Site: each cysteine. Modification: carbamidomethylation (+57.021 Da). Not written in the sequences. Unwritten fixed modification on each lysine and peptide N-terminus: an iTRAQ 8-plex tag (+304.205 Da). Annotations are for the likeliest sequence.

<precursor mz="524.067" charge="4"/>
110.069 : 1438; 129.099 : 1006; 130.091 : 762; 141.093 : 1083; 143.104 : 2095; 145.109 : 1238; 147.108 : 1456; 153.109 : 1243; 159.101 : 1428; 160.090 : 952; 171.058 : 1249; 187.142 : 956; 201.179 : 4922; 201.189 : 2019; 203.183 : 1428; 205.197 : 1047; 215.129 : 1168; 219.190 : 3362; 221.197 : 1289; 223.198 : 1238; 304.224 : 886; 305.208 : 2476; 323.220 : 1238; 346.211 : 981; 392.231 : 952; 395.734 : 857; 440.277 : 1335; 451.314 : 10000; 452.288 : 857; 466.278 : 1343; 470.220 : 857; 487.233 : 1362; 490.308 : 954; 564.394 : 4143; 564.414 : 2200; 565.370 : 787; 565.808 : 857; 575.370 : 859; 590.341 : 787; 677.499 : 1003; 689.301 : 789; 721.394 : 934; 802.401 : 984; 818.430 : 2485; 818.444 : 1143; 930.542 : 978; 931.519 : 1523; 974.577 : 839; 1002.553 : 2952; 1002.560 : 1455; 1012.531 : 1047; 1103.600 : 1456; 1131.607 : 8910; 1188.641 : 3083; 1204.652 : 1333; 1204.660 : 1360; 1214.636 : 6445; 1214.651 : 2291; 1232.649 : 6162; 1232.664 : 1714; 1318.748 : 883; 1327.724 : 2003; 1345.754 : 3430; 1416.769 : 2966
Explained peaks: 451.314 is y1 +K; 564.394 is y2 +L; 677.499 is y3 +L; 818.444 is b4; 931.519 is b5 +L; 1002.560 is b6 +A; 1131.607 is b7 +E; 1232.649 is b8 +T; 1345.754 is b9 +L; 1416.769 is b10 +A; 1214.636 is b8-H2O; 1327.724 is b9-H2O; 1103.600 is a7; 1204.652 is a8
Sequences that fit:
1. NRNELAETLALLK (confident, 99%)
Modifications: only the fixed ones | Chemical formula: C78[13C]14H161N25[15N]2O27 | Calculated monoisotopic mass: 2092.2466 Da | Share of listed intensity explained: 42% | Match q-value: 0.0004 | Measured neutral mass: 2092.239 Da | Order not shown by the fragments: N1-E4

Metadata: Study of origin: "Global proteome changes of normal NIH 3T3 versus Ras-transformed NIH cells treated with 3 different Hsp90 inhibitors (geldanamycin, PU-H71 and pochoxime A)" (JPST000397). The sample was obtained from Mus musculus. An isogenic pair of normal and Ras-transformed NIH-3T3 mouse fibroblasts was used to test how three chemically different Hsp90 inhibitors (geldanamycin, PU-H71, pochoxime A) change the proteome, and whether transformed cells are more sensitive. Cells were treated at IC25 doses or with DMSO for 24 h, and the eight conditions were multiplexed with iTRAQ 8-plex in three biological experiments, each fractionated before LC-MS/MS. The sample: material: cultured fibroblast cells; time: 24 h treatment; medium: DMEM with 10% fetal bovine serum; mixed in run: normal NIH-3T3 and Ras-transformed NIH-3T3 cells treated with vehicle (DMSO), geldanamycin, PU-H71 or pochoxime A. Peptides were produced with trypsin as the protease. Data were collected on TripleTOF 5600.